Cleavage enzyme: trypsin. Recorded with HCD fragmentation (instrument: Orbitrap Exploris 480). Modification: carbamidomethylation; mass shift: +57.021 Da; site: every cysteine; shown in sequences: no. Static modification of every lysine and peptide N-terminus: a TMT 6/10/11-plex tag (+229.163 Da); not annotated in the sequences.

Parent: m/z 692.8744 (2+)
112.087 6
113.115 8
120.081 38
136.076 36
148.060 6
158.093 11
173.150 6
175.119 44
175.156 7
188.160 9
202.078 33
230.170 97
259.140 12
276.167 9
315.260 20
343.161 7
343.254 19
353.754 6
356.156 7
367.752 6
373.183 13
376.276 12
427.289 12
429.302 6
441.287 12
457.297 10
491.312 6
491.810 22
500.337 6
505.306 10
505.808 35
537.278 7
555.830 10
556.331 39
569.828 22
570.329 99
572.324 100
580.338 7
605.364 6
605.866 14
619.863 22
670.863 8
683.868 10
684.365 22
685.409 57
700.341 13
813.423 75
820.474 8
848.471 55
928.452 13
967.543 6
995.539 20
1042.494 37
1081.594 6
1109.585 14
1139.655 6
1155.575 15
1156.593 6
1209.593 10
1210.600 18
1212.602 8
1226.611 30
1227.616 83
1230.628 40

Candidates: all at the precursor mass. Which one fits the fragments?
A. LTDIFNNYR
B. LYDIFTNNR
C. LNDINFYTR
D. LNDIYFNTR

Option D.

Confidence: very high
Matched peaks: 112.09: R-NH3 immonium | 120.08: F immonium | 136.08: Y immonium | 158.09: y1-NH3 | 175.12: y1 | 230.17: whole tag | 259.14: y2-NH3 | 276.17: y2 | 315.26: a1 | 343.16: NDI internal | 343.25: b1 | 373.18: y3-NH3 | 429.30: a2 | 457.30: b2 | 537.28: y4 | 572.32: b3 | 683.87: precursor-H2O++ | 684.37: precursor-NH3++ | 685.41: b4 | 700.34: y5 | 813.42: y6 | 820.47: a5 | 848.47: b5 | 928.45: y7 | 967.54: a6 | 995.54: b6 | 1042.49: y8 | 1081.59: a7 | 1109.59: b7